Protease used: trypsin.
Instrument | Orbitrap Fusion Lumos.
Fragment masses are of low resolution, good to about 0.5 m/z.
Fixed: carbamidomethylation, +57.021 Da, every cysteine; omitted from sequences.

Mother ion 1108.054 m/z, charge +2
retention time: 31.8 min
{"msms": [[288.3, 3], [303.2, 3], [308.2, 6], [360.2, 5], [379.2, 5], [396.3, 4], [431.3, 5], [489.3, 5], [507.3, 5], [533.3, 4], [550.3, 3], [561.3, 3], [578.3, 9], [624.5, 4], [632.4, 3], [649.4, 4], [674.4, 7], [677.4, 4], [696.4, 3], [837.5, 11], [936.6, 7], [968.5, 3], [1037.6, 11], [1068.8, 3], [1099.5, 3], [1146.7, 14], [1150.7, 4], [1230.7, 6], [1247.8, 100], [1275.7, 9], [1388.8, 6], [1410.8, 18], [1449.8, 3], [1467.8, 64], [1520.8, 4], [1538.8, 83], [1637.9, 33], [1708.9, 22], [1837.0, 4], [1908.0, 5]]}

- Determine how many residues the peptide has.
  20 residues.

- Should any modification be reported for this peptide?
  None.

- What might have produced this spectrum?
  FCAQAVAGYPITVYGKGEQR - 0.99

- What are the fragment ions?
  1247.8,y_11
1538.8,y_14
1467.8,y_13
1637.9,y_15
1708.9,y_16 or b_16-H2O
1410.8,y_12
837.5,y_7
1037.6,y_9
578.3,b_5
674.4,y_6
936.6,y_8
308.2,b_2
1230.7,y_11-NH3
379.2,b_3
507.3,b_4
1908.0,y_18
1837.0,y_17
677.4,b_6
1520.8,y_14-H2O
624.5,y_11++
1150.7,y_10
649.4,a_6
550.3,a_5
968.5,b_9
561.3,b_5-NH3
303.2,y_2
1449.8,y_13-H2O

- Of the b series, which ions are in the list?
  b2, b3, b4, b5, b6 and b9.